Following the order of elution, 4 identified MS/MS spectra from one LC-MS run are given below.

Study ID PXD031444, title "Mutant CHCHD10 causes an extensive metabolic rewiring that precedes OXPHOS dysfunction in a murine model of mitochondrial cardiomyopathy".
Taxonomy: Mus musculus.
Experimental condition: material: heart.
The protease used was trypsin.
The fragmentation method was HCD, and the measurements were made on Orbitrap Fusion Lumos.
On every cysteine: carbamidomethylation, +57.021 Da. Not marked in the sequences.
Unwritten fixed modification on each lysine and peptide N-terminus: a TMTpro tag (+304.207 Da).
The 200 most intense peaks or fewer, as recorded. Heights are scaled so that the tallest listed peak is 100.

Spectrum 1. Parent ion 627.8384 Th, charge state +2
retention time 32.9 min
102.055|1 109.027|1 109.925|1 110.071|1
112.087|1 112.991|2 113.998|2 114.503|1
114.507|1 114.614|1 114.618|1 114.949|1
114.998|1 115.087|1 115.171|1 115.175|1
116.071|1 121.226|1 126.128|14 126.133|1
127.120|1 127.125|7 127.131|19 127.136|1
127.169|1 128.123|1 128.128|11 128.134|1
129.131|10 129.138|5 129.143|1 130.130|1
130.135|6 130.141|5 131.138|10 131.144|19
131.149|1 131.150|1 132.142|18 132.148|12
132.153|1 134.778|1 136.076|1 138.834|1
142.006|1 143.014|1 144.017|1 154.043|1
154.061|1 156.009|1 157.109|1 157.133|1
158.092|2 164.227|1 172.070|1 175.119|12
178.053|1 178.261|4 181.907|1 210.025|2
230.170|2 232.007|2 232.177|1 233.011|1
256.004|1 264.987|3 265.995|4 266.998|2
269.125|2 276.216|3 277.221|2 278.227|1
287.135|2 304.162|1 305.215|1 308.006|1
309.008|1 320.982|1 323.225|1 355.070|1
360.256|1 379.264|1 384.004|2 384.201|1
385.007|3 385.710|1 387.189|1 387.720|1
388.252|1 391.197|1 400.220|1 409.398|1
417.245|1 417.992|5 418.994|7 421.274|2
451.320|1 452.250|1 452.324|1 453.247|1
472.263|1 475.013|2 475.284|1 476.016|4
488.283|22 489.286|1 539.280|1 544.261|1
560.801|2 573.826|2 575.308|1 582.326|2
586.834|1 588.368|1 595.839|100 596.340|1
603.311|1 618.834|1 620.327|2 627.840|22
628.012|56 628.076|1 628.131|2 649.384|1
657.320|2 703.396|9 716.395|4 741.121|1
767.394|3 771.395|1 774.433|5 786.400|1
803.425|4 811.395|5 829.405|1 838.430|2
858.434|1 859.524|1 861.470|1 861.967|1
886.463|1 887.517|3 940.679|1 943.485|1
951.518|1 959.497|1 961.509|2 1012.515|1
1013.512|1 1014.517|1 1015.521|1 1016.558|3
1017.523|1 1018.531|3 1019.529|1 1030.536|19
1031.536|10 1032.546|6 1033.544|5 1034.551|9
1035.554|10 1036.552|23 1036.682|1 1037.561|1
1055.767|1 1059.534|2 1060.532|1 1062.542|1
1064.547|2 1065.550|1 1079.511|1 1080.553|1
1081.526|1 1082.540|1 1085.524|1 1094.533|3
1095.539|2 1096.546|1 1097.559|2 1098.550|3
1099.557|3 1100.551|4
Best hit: M[Oxidation]SLDAIER (prob. 0.99)
Monoisotopic mass: 1253.6610 Da; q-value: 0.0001; Protein match: Carnitine O-palmitoyltransferase 1, muscle isoform (Cpt1b, Q924X2); Location: 407-414; Stretches of unproven order: none
Labelled peaks: 595.839 (parent-CH4SO^2) | 627.840 (parent^2) | 488.283 (y(4)) | 127.131 (tag reporter) | 131.144 (tag reporter) | 132.142 (tag reporter) | 126.128 (tag reporter) | 175.119 (y(1)) | 132.148 (tag reporter) | 128.128 (tag reporter) | 131.138 (tag reporter) | 129.131 (tag reporter) | 703.396 (b(4)-CH4SO) | 127.125 (tag reporter) | 130.135 (tag reporter) | 774.433 (b(5)-CH4SO) | 129.138 (tag reporter) | 130.141 (tag reporter) | 716.395 (y(6)) | 803.425 (y(7)) | 1016.558 (b(7)-CH4SO) | 767.394 (b(4)) | 887.517 (b(6)-CH4SO) | 838.430 (b(5)) | 287.135 (y(2)-NH3) | 158.092 (y(1)-NH3) | 305.215 (whole tag) | 304.162 (y(2)) | 603.311 (y(5)) | 596.340 (parent-CH4SO^2+i) | 588.368 (b(3)-CH4SO) | 786.400 (y(7)-NH3) | 475.284 (b(2)-CH4SO) | 452.250 (b(1)) | 1080.553 (b(7)) | 132.153 (tag reporter) | 126.133 (tag reporter) | 128.134 (tag reporter) | 951.518 (b(6)) | 489.286 (y(4)+i) | 618.834 (parent-H2O^2) | 112.087 (immonium R-NH3) | 131.150 (tag reporter) | 400.220 (y(3)-NH3) | 417.245 (y(3)) | 539.280 (b(2)) | 1062.542 (b(7)-H2O) | 130.130 (tag reporter) | 131.149 (tag reporter) | 128.123 (tag reporter) | 127.136 (tag reporter) | 102.055 (immonium E) | 157.109 (y(1)-H2O) | 127.120 (tag reporter) | 129.143 (tag reporter)

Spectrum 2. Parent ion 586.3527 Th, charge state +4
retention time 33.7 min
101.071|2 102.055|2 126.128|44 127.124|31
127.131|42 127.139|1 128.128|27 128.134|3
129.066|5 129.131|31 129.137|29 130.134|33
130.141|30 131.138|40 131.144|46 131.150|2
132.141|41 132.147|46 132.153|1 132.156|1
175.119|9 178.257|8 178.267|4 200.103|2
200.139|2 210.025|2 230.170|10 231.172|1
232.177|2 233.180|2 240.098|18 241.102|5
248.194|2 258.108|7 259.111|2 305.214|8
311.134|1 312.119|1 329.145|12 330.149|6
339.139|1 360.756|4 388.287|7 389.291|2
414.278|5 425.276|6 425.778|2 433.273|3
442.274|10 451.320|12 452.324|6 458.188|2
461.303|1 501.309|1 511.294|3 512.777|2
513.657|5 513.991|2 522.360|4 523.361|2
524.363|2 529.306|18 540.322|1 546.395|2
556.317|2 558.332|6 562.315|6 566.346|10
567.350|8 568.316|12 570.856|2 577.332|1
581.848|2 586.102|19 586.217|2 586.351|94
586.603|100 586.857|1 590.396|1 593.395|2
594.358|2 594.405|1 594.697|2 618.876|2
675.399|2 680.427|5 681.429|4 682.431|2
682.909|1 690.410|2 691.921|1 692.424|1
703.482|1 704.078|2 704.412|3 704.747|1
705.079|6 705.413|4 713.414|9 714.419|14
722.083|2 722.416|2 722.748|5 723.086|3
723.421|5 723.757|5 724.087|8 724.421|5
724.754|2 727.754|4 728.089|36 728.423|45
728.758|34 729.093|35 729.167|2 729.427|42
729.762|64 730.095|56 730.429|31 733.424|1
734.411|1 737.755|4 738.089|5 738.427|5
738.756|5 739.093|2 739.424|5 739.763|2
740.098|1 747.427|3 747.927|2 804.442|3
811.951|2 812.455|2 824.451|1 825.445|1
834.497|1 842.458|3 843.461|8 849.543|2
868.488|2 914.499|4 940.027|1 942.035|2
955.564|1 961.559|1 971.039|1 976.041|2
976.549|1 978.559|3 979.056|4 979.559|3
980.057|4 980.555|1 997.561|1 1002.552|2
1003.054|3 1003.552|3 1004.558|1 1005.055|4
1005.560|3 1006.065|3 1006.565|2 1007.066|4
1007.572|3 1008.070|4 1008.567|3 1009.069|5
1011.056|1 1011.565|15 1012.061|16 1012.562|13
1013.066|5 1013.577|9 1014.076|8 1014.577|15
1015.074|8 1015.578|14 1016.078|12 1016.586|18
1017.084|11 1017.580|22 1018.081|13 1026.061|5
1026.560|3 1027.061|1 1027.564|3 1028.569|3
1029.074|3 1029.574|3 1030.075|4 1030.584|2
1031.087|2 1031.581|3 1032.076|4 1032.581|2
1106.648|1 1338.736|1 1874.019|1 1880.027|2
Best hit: QELEKQEELKR (prob. 0.90)
Monoisotopic mass: 2341.3787 Da; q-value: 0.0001; Protein match: Cullin-associated NEDD8-dissociated protein 2 (Cand2, Q6ZQ73); Location: 1168-1178; Stretches of unproven order: none
Labelled peaks: 586.603 (parent^4+i) | 586.351 (parent^4) | 132.147 (tag reporter) | 131.144 (tag reporter) | 126.128 (tag reporter) | 127.131 (tag reporter) | 132.141 (tag reporter) | 131.138 (tag reporter) | 130.134 (tag reporter) | 129.131 (tag reporter) | 127.124 (tag reporter) | 130.141 (tag reporter) | 129.137 (tag reporter) | 128.128 (tag reporter) | 175.119 (y(1)) | 724.087 (b(10)^3+2i) | 305.214 (whole tag) | 425.276 (y(4)^2) | 562.315 (b(2)) | 723.757 (b(10)^3+i) | 723.421 (b(10)^3) | 724.421 (b(10)^3+3i) | 513.657 (y(7)^3) | 360.756 (y(3)^2) | 128.134 (tag reporter) | 747.427 (b(7)^2) | 433.273 (b(1)) | 804.442 (b(4)) | 513.991 (y(7)^3+i) | 425.778 (y(4)^2+i) | 812.455 (b(8)^2+i) | 594.697 (y(9)^3+i) | 618.876 (b(5)^2) | 675.399 (b(3)) | 594.358 (y(9)^3) | 849.543 (y(4)) | 747.927 (b(7)^2+i) | 102.055 (immonium E) | 131.150 (tag reporter) | 101.071 (immonium Q) | 811.951 (b(8)^2) | 581.848 (parent-H2O^4) | 868.488 (b(9)^2) | 682.909 (b(6)^2) | 586.857 (parent^4+2i) | 834.497 (y(8)^2) | 132.153 (tag reporter) | 961.559 (y(5)-NH3) | 1106.648 (y(6)) | 590.396 (y(2)-NH3) | 703.482 (y(3)-NH3) | 127.139 (tag reporter) | 955.564 (y(10)^2)

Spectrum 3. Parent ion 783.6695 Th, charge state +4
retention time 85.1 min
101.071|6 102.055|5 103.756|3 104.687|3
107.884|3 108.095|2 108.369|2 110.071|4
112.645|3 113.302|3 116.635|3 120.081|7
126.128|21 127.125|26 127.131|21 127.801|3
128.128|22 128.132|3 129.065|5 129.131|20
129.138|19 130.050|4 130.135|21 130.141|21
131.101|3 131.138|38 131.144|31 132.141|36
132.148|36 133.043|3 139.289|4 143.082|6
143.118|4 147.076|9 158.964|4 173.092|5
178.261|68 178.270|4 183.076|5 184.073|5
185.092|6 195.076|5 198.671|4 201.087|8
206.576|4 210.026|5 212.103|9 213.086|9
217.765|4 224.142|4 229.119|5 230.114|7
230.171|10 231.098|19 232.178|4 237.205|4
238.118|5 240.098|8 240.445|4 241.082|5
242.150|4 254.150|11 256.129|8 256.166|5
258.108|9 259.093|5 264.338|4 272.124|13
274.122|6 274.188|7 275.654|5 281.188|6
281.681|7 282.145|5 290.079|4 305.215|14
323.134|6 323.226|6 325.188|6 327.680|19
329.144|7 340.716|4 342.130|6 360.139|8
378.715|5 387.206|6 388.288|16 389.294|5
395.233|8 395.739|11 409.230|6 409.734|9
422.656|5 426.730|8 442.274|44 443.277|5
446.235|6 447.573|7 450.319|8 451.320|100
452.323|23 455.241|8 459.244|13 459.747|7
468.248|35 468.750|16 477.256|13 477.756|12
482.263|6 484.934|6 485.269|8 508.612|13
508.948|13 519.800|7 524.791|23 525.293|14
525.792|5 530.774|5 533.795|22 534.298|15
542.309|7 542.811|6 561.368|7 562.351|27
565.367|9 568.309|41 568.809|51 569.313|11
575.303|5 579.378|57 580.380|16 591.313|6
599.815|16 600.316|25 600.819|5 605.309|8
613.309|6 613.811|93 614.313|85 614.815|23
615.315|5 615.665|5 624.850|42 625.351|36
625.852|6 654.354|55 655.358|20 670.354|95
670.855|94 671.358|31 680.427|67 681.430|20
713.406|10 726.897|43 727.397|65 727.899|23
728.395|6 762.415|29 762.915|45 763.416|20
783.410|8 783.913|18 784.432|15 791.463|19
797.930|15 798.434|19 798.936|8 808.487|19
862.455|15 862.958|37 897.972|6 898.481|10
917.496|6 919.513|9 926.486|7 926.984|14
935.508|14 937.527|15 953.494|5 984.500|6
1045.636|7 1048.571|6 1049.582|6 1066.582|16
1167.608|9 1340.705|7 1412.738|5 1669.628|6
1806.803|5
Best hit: HPDPTTLCLIAAEAGLTEEQTQK (prob. 0.99)
Monoisotopic mass: 3130.6466 Da; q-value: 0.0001; Protein match: Homeodomain-only protein (Hopx, Q8R1H0); Location: 27-49; Stretches of unproven order: P2-D3, P4-T5, T17-E18
Labelled peaks: 451.320 (y(1)) | 670.354 (b(9)^2) | 670.855 (b(9)^2+i) | 613.811 (b(8)^2) | 614.313 (b(8)^2+i) | 680.427 (y(3)) | 727.397 (b(10)^2+i) | 579.378 (y(2)) | 654.354 (b(3)) | 762.915 (b(11)^2+i) | 442.274 (b(1)) | 726.897 (b(10)^2) | 131.138 (tag reporter) | 132.148 (tag reporter) | 132.141 (tag reporter) | 468.248 (b(6)-H2O^2) | 671.358 (b(9)^2+2i) | 131.144 (tag reporter) | 762.415 (b(11)^2) | 562.351 (y(2)-NH3) | 127.125 (tag reporter) | 614.815 (b(8)^2+2i) | 452.323 (y(1)+i) | 727.899 (b(10)^2+2i) | 524.791 (b(7)-H2O^2) | 128.128 (tag reporter) | 533.795 (b(7)^2) | 126.128 (tag reporter) | 130.141 (tag reporter) | 127.131 (tag reporter) | 130.135 (tag reporter) | 129.131 (tag reporter) | 655.358 (b(3)+i) | 763.416 (b(11)^2+2i) | 681.430 (y(3)+i) | 129.138 (tag reporter) | 798.434 (b(12)^2+i) | 808.487 (y(4)) | 791.463 (y(4)-NH3) | 327.680 (b(3)^2) | 231.098 (int. TE) | 580.380 (y(2)+i) | 1066.582 (b(7)) | 468.750 (b(6)-H2O^2+i) | 937.527 (y(5)) | 862.455 (b(13)^2) | 797.930 (b(12)^2) | 534.298 (b(7)^2+i) | 525.293 (b(7)-H2O^2+i) | 926.984 (b(15)^2+i) | 305.215 (whole tag) | 477.256 (b(6)^2) | 272.124 (int. AAE) | 477.756 (b(6)^2+i) | 395.739 (y(4)-H2O^2) | 898.481 (b(14)^2+i) | 258.108 (int. EQ) | 212.103 (int. QT-H2O) | 1167.608 (y(7)) | 919.513 (y(5)-H2O) | 213.086 (int. PD) | 426.730 (b(5)^2) | 798.936 (b(12)^2+2i) | 360.139 (int. TEE) | 201.087 (int. AE) | 240.098 (int. EQ-H2O) | 230.114 (int. QT) | 926.486 (b(15)^2) | 329.144 (int. AEAG) | 561.368 (y(2)-H2O) | 281.681 (y(2)-NH3^2) | 274.122 (int. LC) | 143.082 (int. AA) | 1048.571 (b(7)-H2O) | 1049.582 (b(7)-H2O+i) | 101.071 (immonium Q) | 728.395 (b(10)^2+3i) | 185.092 (int. PD-CO) | 897.972 (b(14)^2) | 387.206 (int. LCL) | 342.130 (int. TEE-H2O) | 575.303 (y(7)-H2O^2) | 525.792 (b(7)-H2O^2+2i) | 953.494 (b(6)) | 443.277 (b(1)+i) | 615.315 (b(8)^2+3i) | 102.055 (immonium E) | 183.076 (int. AE-H2O) | 241.082 (int. EE-H2O) | 259.093 (int. EE) | 129.065 (int. AG) | 173.092 (int. AE-CO) | 256.166 (int. IAA) | 340.716 (y(3)^2) | 110.071 (immonium H) | 242.150 (int. AGL) | 133.043 (immonium C(cam)) | 128.132 (tag reporter)

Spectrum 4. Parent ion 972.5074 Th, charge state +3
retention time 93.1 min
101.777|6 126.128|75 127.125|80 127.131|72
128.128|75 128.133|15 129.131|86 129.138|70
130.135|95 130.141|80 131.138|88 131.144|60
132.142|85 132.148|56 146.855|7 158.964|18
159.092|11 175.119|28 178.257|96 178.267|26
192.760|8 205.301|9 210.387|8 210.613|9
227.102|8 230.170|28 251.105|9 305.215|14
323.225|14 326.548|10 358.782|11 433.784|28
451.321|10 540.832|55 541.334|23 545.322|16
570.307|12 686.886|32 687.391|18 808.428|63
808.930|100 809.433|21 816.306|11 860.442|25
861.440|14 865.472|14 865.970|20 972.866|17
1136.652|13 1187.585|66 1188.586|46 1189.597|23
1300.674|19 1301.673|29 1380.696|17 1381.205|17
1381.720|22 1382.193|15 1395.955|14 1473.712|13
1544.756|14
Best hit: KEVDYEAGDIPTEWEAWIR (prob. 0.90)
Monoisotopic mass: 2914.4998 Da; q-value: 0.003; Protein match: NADH dehydrogenase [ubiquinone] 1 alpha subcomplex assembly factor 2 (Ndufaf2, Q59J78); Location: 58-76; Stretches of unproven order: K1-E2, V3-D4, Y5-E6, A7-D9, P11-E13, W14-E15, A16-I18
Labelled peaks: 808.930 (b(9)^2+i) | 130.135 (tag reporter) | 131.138 (tag reporter) | 129.131 (tag reporter) | 132.142 (tag reporter) | 130.141 (tag reporter) | 127.125 (tag reporter) | 128.128 (tag reporter) | 126.128 (tag reporter) | 127.131 (tag reporter) | 129.138 (tag reporter) | 1187.585 (y(9)) | 808.428 (b(9)^2) | 131.144 (tag reporter) | 132.148 (tag reporter) | 540.832 (b(4)^2) | 1188.586 (y(9)+i) | 686.886 (b(6)^2) | 1301.673 (y(10)+i) | 433.784 (b(2)^2) | 175.119 (y(1)) | 860.442 (y(6)) | 541.334 (b(4)^2+i) | 1189.597 (y(9)+2i) | 809.433 (b(9)^2+2i) | 1300.674 (y(10)) | 687.391 (b(6)^2+i) | 545.322 (y(4)) | 128.133 (tag reporter) | 861.440 (y(6)+i) | 305.215 (whole tag) | 159.092 (immonium W)